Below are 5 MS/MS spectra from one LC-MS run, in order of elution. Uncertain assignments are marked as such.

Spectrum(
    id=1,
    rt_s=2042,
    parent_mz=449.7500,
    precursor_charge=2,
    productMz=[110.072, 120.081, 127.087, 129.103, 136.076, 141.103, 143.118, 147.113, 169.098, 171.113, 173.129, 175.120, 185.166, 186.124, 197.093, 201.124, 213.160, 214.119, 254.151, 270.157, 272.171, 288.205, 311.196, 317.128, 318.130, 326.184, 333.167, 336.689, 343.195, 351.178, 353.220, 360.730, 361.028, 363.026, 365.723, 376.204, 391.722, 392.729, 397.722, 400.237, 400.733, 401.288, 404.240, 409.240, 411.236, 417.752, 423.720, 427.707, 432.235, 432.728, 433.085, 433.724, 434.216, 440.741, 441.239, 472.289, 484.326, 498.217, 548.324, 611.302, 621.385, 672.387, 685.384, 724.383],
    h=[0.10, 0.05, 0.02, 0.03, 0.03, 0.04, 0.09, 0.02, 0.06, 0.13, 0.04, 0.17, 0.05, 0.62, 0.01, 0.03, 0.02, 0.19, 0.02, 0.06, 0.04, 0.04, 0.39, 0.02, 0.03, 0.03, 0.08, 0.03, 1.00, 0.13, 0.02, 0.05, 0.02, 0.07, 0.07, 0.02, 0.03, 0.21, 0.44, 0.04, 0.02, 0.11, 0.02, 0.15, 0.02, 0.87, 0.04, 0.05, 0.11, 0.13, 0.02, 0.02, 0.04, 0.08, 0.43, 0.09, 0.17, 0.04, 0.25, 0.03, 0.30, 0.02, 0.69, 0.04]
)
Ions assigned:
ion	m/z
immonium H	110.07
y(1)	175.12
a(2)	186.12
b(2)-NH3	197.09
b(2)	214.12
y(2)	288.21
y(5)-CH4SO²⁺	311.20
b(3)-H2O	333.17
y(5)²⁺	343.20
b(3)	351.18
y(6)-CH4SO²⁺	360.73
y(6)²⁺	392.73
y(3)	401.29
parent-CH4SO²⁺	417.75
b(4)-CH4SO	434.22
parent-NH3²⁺	441.24
y(4)-CH4SO	484.33
b(4)	498.22
y(4)	548.32
b(5)	611.30
y(5)-CH4SO	621.39
y(5)	685.38
b(6)	724.38
Plausible peptides:
- NVHM[Oxidation]LLR - confident, 99%

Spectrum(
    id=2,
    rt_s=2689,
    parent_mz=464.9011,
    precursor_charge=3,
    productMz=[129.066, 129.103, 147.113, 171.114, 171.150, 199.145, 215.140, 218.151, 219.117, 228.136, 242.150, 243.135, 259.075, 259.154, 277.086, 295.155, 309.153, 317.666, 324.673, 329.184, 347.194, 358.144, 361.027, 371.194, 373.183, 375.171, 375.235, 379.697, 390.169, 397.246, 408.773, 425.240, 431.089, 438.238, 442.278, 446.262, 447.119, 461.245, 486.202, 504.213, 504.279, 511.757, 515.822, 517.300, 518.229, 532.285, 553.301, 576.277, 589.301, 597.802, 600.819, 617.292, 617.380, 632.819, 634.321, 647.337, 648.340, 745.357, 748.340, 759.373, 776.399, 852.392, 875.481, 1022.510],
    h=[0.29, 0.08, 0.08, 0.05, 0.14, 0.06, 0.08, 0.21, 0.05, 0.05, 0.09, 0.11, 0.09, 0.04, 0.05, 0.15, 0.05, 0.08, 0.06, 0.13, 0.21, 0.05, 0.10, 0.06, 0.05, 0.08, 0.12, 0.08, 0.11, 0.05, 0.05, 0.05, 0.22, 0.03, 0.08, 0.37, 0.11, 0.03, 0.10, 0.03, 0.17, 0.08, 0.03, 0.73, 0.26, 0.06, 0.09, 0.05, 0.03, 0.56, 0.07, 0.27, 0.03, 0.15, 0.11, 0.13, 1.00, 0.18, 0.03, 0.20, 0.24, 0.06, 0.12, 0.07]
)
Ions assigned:
ion	m/z
b(2)	129.07
y(1)-H2O	129.10
y(1)	147.11
internal-AV	171.11
internal-LE-CO	215.14
y(2)	218.15
internal-VQ	228.14
b(3)	242.15
internal-LE	243.14
internal-EM[Oxidation]-H2O	259.08
y(5)²⁺	259.15
internal-EM[Oxidation]	277.09
y(6)²⁺	324.67
y(3)-H2O	329.18
y(3)	347.19
b(4)	371.19
internal-M[Oxidation]VQ	375.17
y(7)-H2O²⁺	379.70
internal-LEM[Oxidation]	390.17
y(8)²⁺	438.24
y(4)	446.26
internal-EM[Oxidation]VQ	504.21
y(9)²⁺	511.76
y(5)	517.30
b(5)	518.23
b(6)-CH4SO	553.30
y(10)²⁺	576.28
a(6)	589.30
y(11)-CH4SO²⁺	600.82
b(6)	617.29
y(11)²⁺	632.82
y(6)	648.34
b(7)	745.36
y(7)-NH3	759.37
y(7)	776.40
y(9)	1022.51
Plausible peptides:
- GALEM[Oxidation]VQMAVEAK - confident, 99%

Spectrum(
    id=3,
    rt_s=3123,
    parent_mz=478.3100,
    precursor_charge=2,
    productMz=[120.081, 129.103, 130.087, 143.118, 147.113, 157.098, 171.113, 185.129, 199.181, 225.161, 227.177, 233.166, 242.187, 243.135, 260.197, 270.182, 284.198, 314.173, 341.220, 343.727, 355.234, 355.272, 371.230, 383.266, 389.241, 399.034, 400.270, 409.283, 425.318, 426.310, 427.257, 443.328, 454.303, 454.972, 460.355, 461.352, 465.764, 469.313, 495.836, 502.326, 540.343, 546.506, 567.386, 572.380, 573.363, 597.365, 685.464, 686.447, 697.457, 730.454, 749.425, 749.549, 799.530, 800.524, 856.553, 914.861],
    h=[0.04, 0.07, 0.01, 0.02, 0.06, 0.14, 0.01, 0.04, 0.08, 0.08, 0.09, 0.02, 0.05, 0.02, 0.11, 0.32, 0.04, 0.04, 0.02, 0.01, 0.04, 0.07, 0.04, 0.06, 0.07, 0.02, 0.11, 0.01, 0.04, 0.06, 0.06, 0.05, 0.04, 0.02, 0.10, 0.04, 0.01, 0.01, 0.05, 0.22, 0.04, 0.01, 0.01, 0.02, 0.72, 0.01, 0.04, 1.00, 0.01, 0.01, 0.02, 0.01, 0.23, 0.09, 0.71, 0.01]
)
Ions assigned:
ion	m/z
a(2)	129.10
y(1)-NH3	130.09
internal-GI-CO	143.12
y(1)	147.11
b(2)	157.10
internal-GI	171.11
internal-LA	185.13
internal-IL-CO	199.18
internal-IL	227.18
a(3)	242.19
internal-IQ[Deamidated]	243.14
y(2)	260.20
b(3)	270.18
internal-GIL	284.20
internal-AIQ[Deamidated]	314.17
y(6)²⁺	343.73
internal-GILA	355.23
a(4)	355.27
y(3)-H2O	371.23
b(4)	383.27
y(3)	389.24
y(7)²⁺	400.27
a(5)	426.31
internal-LAIQ[Deamidated]	427.26
b(5)	454.30
parent-H2O²⁺	469.31
y(4)	502.33
b(6)	567.39
y(5)	573.36
y(6)	686.45
y(7)	799.53
y(8)	856.55
Plausible peptides:
- VGILAIQ[Deamidated]LK - fairly confident, 90%

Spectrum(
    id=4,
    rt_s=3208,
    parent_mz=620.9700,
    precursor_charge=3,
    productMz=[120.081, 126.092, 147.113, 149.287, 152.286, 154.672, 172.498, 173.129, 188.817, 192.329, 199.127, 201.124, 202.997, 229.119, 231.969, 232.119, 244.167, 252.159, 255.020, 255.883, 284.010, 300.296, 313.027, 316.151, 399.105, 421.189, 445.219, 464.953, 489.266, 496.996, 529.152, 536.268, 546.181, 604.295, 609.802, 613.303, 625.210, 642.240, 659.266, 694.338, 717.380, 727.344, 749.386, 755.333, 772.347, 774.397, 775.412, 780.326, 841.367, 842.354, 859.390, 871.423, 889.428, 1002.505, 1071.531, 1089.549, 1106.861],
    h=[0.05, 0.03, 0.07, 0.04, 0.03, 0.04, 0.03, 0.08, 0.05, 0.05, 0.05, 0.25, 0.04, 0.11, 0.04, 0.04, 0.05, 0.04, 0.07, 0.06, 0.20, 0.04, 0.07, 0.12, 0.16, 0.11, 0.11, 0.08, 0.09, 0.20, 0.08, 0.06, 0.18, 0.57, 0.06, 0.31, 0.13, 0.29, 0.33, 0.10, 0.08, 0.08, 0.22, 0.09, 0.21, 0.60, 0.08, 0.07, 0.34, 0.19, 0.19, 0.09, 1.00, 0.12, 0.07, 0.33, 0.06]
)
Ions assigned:
ion	m/z
y(1)	147.11
internal-LS-CO	173.13
internal-LS	201.12
internal-LD	229.12
internal-SLD	316.15
y(8)²⁺	445.22
y(4)	489.27
b(5)-NH3	529.15
y(10)-H2O²⁺	536.27
b(5)	546.18
y(5)	604.30
b(6)-NH3	642.24
b(6)	659.27
y(6)	717.38
b(7)-NH3	755.33
b(7)	772.35
y(7)	774.40
b(8)-H2O	841.37
b(8)-NH3	842.35
b(8)	859.39
y(8)-H2O	871.42
y(8)	889.43
y(9)	1002.51
y(10)-H2O	1071.53
y(10)	1089.55
Plausible peptides:
- NSDN[Deamidated]NLLSLDGLDNEVK - doubtful, 35%
- N[Deamidated]SDNNLLSLDGLDNEVK - doubtful, 35%
- NSDNN[Deamidated]LLSLDGLDNEVK - doubtful, 30%

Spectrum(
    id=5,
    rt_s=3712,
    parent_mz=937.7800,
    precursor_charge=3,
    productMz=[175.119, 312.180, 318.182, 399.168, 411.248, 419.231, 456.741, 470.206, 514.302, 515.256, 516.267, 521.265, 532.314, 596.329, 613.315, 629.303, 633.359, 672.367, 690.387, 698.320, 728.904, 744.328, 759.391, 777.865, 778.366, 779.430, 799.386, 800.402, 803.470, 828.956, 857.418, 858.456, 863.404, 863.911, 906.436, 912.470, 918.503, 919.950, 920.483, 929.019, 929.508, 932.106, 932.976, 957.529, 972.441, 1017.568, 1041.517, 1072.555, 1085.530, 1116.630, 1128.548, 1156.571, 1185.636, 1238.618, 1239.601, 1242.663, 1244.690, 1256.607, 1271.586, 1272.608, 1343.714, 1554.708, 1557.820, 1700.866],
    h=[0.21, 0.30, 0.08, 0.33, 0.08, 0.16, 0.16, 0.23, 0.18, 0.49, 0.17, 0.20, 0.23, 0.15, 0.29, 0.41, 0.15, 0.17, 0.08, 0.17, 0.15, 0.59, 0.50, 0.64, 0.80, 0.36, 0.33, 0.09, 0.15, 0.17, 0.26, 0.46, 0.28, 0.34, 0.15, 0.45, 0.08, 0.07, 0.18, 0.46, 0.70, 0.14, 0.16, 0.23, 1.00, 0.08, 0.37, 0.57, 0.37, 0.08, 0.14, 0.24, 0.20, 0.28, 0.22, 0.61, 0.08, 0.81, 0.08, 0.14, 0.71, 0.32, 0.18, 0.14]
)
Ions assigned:
ion	m/z
y(1)	175.12
internal-PWD	399.17
b(7)²⁺	456.74
internal-PWDA	470.21
y(4)	515.26
b(8)²⁺	521.27
b(5)	613.32
y(5)	629.30
internal-PWDAID	698.32
y(6)	744.33
y(13)²⁺	777.87
y(13)²⁺ iso1	778.37
b(6)	799.39
y(7)	857.42
b(14)²⁺	863.40
b(14)²⁺ iso1	863.91
b(7)	912.47
b(15)²⁺	919.95
y(8)	972.44
b(8)	1041.52
y(9)	1085.53
b(9)	1128.55
y(10)	1156.57
b(10)	1256.61
y(11)	1271.59
y(13)	1554.71
Plausible peptides:
- HYLAQWIESQPWDAIDLDNPQDR isolated at M+1 - fairly confident, 90%
Probable co-eluting peptide: AFVTLTGLDVVYNAVHR, 2+, precursor 938.01. Ions: y(2) 312.18, b(3) 318.18, y(3) 411.25, b(4) 419.23, b(5) 532.31, y(5) 596.33, b(6) 633.36, b(7) 690.39, y(6) 759.39, b(8) 803.47, y(7) 858.46, y(8) 957.53, b(10) 1017.57, y(9) 1072.56, b(11) 1116.63, y(10) 1185.64, y(11) 1242.66, y(12) 1343.71

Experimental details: The material is from Homo sapiens. Protease used: trypsin. Fragmentation: HCD.